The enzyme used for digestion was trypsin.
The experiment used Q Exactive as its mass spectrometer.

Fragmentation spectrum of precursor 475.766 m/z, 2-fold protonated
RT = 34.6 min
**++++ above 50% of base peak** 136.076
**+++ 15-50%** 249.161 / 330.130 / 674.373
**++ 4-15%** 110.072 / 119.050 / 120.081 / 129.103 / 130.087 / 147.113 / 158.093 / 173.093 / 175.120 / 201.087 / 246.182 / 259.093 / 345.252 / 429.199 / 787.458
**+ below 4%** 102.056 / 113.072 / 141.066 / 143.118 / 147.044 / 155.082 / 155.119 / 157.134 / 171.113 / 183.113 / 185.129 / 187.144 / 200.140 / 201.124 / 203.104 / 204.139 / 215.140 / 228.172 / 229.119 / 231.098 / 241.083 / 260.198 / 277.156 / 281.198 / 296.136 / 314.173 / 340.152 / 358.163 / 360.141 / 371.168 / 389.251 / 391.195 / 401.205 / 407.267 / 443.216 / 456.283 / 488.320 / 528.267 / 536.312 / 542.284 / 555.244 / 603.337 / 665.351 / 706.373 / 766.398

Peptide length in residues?
8 residues long.

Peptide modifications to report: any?
Negative.

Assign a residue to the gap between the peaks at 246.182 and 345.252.
The spacing of 99.070 matches valine (V), whose residue mass is 99.068.

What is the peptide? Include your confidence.
#1 YLAEEVVK - confident

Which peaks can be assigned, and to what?
Imm-Y at 136.076, a2 at 249.161, y6 at 674.373, int AEE at 330.130, int AE at 201.087, int AEEV at 429.199, y1-18 at 129.103, y1 at 147.113, y2 at 246.182, y1-17 at 130.087, int EE at 259.093, y7 at 787.458, int AE-28 at 173.093, y3 at 345.252, b2 at 277.156, int EE-28 at 231.098, Imm-E at 102.056, int EEV at 358.163, int LAEE at 443.216, int EV at 229.119, y5 at 603.337, int LA at 185.129, int EV-28 at 201.124, y2-18 at 228.172, int LA-28 at 157.134, int LAE at 314.173, y4-18 at 456.283, int EEV-18 at 340.152, int EE-18 at 241.083

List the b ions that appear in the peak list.
b2.